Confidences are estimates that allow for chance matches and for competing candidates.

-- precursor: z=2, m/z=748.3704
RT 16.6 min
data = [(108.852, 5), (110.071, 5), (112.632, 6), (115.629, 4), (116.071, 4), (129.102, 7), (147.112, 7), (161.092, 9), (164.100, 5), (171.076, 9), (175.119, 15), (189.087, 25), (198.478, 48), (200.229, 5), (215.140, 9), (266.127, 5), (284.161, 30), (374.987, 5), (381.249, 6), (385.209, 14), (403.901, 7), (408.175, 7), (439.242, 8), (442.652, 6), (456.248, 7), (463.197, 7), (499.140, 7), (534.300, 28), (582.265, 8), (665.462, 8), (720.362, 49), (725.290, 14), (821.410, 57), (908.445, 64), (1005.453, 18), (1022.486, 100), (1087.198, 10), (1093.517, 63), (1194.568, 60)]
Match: STLTANSTGEGSSKR (99%)
Modified residues: none
Chemical formula: C58H102N20O26
Calculated mass: 1494.7274 Da
Precursor error: -0.8 ppm
Explained intensity: 74%
Cleavages seen: 9 of 14
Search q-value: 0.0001
Measured neutral mass: 1494.726 Da
Labelled peaks: [(161.092, "a2"), (171.076, "b2-H2O"), (175.119, "y1"), (189.087, "b2"), (215.140, "TL internal"), (284.161, "b3-H2O"), (385.209, "b4-H2O"), (456.248, "b5-H2O"), (534.300, "y5"), (720.362, "y7"), (821.410, "y8"), (908.445, "y9"), (1005.453, "y10-NH3"), (1022.486, "y10"), (1093.517, "y11"), (1194.568, "y12")]

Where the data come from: The sample comes from Schistosoma mansoni. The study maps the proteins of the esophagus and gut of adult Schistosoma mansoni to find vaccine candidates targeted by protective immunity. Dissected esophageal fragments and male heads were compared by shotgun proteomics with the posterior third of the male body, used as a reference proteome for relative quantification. Sample details: material: esophageal fragment; time: adult, 45 days after mouse infection. The protease used was trypsin.